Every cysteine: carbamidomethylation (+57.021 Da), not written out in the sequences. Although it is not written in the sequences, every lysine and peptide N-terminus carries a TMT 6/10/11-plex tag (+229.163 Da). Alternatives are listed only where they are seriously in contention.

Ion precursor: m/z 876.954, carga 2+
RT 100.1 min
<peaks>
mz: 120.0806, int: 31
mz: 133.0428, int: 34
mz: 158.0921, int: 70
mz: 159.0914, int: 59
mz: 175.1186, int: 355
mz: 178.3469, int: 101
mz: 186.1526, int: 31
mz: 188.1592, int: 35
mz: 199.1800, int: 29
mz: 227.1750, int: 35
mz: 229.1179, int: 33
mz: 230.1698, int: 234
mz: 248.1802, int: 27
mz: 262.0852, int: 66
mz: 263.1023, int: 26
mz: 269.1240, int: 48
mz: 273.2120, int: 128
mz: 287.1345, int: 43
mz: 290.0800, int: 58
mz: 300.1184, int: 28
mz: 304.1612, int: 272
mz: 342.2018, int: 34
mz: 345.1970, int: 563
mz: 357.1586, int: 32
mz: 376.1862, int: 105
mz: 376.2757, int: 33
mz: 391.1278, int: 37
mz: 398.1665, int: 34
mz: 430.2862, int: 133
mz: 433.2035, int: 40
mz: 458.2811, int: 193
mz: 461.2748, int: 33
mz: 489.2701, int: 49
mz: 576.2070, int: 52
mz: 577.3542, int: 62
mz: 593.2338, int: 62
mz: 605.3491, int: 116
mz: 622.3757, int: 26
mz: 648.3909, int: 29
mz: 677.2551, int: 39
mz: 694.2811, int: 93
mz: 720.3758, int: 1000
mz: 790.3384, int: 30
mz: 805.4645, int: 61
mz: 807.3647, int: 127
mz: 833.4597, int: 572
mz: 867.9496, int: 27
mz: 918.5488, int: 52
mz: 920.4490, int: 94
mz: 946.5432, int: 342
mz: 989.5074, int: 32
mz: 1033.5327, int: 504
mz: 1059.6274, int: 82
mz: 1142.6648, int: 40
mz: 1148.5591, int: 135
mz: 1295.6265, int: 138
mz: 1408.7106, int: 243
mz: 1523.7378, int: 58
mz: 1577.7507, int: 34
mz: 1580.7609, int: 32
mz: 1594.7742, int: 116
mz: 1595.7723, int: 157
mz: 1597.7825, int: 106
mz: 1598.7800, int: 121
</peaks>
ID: DLFDLILTCEER
Confidence in the match: high, 99%
Calculated monoisotopic mass: 1751.8967 Da; Matched intensity: 83%; Bonds covered: 11 of 11; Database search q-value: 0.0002
Ions assigned:
| m/z | ion |
|---|---|
| 120.0806 | Imm-F |
| 133.0428 | Imm-C(cam) |
| 158.0921 | y1-NH3 |
| 175.1186 | y1 |
| 199.1800 | LI-CO internal |
| 227.1750 | LI internal |
| 229.1179 | DL internal |
| 230.1698 | intact tag |
| 262.0852 | TC internal |
| 263.1023 | FD internal |
| 287.1345 | y2-NH3 |
| 290.0800 | CE internal |
| 304.1612 | y2 |
| 342.2018 | DLI internal |
| 345.1970 | b1 |
| 376.1862 | LFD internal |
| 391.1278 | TCE internal |
| 430.2862 | a2 |
| 433.2035 | y3 |
| 458.2811 | b2 |
| 489.2701 | LFDL internal |
| 576.2070 | y4-NH3 |
| 577.3542 | a3 |
| 593.2338 | y4 |
| 605.3491 | b3 |
| 677.2551 | y5-NH3 |
| 694.2811 | y5 |
| 720.3758 | b4 |
| 790.3384 | y6-NH3 |
| 805.4645 | a5 |
| 807.3647 | y6 |
| 833.4597 | b5 |
| 867.9496 | p-H2O++ |
| 918.5488 | a6 |
| 920.4490 | y7 |
| 946.5432 | b6 |
| 1033.5327 | y8 |
| 1059.6274 | b7 |
| 1142.6648 | b8-H2O |
| 1148.5591 | y9 |
| 1295.6265 | y10 |
| 1408.7106 | y11 |

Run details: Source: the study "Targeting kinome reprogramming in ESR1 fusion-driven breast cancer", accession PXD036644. Organisms in this study: Homo sapiens and Mus musculus. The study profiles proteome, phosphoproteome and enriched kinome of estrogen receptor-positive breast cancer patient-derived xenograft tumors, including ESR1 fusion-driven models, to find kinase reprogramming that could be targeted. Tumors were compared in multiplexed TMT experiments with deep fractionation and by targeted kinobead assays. Conditions of this sample: material: patient-derived xenograft tumor; clinical group: ER-positive breast cancer; fraction: 05. Enzymatic digestion was performed using trypsin. Run on LTQ Orbitrap, fragmented with HCD.